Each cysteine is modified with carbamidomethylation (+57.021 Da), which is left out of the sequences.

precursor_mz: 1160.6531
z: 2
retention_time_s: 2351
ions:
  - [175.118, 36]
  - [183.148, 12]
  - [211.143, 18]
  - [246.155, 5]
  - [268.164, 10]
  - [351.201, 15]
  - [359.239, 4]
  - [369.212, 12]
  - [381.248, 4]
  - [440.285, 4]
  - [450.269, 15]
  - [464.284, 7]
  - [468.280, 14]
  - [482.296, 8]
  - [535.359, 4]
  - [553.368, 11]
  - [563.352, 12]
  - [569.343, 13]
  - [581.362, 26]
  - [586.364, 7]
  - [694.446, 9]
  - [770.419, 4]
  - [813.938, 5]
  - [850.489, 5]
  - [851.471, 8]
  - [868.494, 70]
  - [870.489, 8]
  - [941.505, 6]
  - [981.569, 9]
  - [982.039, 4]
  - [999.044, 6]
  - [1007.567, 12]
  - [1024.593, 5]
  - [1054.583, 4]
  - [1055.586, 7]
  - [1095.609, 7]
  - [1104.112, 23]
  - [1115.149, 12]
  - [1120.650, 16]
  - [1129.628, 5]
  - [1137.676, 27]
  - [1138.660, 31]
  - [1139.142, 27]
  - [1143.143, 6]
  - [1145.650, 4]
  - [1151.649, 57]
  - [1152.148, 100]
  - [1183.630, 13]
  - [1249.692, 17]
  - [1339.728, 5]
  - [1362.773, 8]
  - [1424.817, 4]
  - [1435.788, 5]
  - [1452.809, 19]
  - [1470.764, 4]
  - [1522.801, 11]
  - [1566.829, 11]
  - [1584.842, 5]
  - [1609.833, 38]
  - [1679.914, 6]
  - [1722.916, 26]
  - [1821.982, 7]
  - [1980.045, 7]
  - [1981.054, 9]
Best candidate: IPLGTVISCIELRPGQGAVIAR
Chance of being right: 0.99
Alternatives: none close
Elemental formula: C102H178N30O29S
Explained intensity: 80%
Cleavages seen: 17 of 21
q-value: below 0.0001
Order taken from the database: P14-Q16, G17-V19
Ion assignments: 175.12 -> y1 | 246.16 -> y2 | 359.24 -> y3 | 586.36 -> y6 | 868.49 -> y9 | 1024.59 -> y10 | 1137.68 -> y11 | 569.34 -> y11++ | 770.42 -> y14++ | 813.94 -> y15++ | 999.04 -> y19++ | 1055.59 -> y20++ | 1104.11 -> y21++ | 211.14 -> b2 | 381.25 -> b4 | 482.30 -> b5 | 581.36 -> b6 | 694.45 -> b7 | 941.51 -> b9 | 1054.58 -> b10 | 1183.63 -> b11 | 1452.81 -> b13 | 851.47 -> y9-NH3 | 1007.57 -> y10-NH3 | 1120.65 -> y11-NH3 | 1249.69 -> y12-NH3 | 1362.77 -> y13-NH3 | 1522.80 -> y14-NH3 | 1609.83 -> y15-NH3 | 1722.92 -> y16-NH3 | 1821.98 -> y17-NH3 | 1980.05 -> y19-NH3 | 1095.61 -> y21-NH3++ | 464.28 -> b5-H2O | 563.35 -> b6-H2O | 1435.79 -> b13-NH3 | 183.15 -> a2 | 553.37 -> a6 | 1424.82 -> a13 | 1151.65 -> prec-H2O++ | 1152.15 -> prec-NH3++ | 268.16 -> int PLG | 369.21 -> int PLGT | 468.28 -> int PLGTV | 1981.05 -> y19-NH3 isotope

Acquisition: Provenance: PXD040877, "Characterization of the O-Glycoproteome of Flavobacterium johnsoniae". The origin of the sample is Flavobacterium johnsoniae UW101. Sample conditions: strain: UW101; material: soluble fraction; extract: SDS-PAGE gel bands, trypsin digest. The digest was prepared with trypsin. What were the spectra measured on? Orbitrap Fusion Lumos.